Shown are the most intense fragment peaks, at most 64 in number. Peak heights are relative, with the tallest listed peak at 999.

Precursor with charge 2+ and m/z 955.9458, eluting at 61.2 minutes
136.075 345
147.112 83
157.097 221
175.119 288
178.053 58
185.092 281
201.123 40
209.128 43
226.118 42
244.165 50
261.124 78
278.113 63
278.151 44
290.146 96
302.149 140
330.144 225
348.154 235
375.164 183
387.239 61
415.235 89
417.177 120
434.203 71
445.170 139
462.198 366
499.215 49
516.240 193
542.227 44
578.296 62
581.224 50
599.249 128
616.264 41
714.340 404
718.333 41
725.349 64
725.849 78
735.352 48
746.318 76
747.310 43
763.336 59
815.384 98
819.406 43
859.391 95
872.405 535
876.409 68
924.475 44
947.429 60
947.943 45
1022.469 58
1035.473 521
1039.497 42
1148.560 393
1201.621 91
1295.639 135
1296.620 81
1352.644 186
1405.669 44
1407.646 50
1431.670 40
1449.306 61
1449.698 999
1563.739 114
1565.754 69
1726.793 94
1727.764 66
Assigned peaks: y13 1449.698, y8 872.405, y9 1035.473, y6 714.340, y10 1148.560, b4 462.198, Imm-Y 136.075, y1 175.119, b2 185.092, b3 348.154, b3-H2O 330.144, a2 157.097, y4 516.240, y12 1352.644, int(PYN) 375.164, int(PGF) 302.149, b4-NH3 445.170, y11 1295.639, b6-NH3 599.249, y14 1563.739, y7 815.384, y2 290.146, b8-NH3 859.391, y15 1726.793, int(PGFL) 415.235, y13++ iso1 725.849, int(PY) 261.124, b7-NH3 746.318, a4 434.203, b8 876.409, y13++ 725.349, int(YN) 278.113, int(PGFLY) 578.296, precursor-NH3++ 947.429, b7 763.336, b9-NH3 1022.469, y4-NH3 499.215, b5-NH3 542.227, b9 1039.497, b6 616.264, y13-H2O 1431.670
Sequence: SPYNPGFLYGTPTPEDR
Match probability: 0.99
Chemical formula: C87H123N21O28 | Precursor error: -4.0 ppm | Share of listed intensity explained: 85% | Cleavages seen: 13 of 16 | From protein: Sarcoglycan, alpha (Sgca, A0ABK0LH10) | Residues: 105-121

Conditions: The sample was obtained from Rattus norvegicus. Recorded for this sample: material: cardiac mitochondria; treatment: ex vivo ischemia-reperfusion; medium: hyperglycemic Krebs-Henseleit buffer. Digestion was done with trypsin. Tandem mass spectra were obtained on Q Exactive HF.